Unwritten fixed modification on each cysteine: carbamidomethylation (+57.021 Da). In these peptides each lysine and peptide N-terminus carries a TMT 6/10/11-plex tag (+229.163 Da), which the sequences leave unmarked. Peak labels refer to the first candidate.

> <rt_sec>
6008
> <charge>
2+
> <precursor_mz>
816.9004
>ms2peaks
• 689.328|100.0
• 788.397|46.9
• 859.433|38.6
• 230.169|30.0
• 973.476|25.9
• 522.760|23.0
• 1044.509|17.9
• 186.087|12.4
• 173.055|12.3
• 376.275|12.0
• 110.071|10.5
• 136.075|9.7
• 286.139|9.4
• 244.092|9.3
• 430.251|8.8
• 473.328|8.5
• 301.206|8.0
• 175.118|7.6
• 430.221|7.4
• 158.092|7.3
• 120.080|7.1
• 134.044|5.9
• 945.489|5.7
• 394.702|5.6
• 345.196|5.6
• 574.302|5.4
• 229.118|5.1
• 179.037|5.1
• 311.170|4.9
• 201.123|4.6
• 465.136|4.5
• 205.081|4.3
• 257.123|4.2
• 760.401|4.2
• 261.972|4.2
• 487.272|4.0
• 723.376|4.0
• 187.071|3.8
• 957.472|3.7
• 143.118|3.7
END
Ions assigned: 134.044 y1 +D, 205.081 y2 +A, 301.206 b1 +A, 430.251 b2 +E, 487.272 b3 +G, 574.302 b4 +S, 689.328 b5 +D, 788.397 b6 +V, 859.433 b7 +A, 973.476 b8 +N, 1044.509 b9 +A, 187.071 y2-18, 244.092 y3-18, 760.401 a6, 158.092 int AN-28, 173.055 int DG, 186.087 int AN, 201.123 int LD-28, 229.118 int LD, 257.123 int ANA, 286.139 int DVA, 230.169 cleaved tag
Proposed peptide: AEGSDVANAVLDGAD (0.99)
Precursor mass error: +1.3 ppm; Matched intensity: 74%; Backbone bonds with an ion: 11 of 14; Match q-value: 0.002; From protein: Pyruvate kinase PKM (PKM, P14618); Neutral mass: 1631.786 Da; Peptide ends: one end was not made by the enzyme; Residues the ladder does not order: V10-G13

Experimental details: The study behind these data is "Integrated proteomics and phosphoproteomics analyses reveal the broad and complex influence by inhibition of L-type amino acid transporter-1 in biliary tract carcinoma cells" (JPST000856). Sample organism: Homo sapiens. The digestion used trypsin. Mass spectrometer: Q Exactive.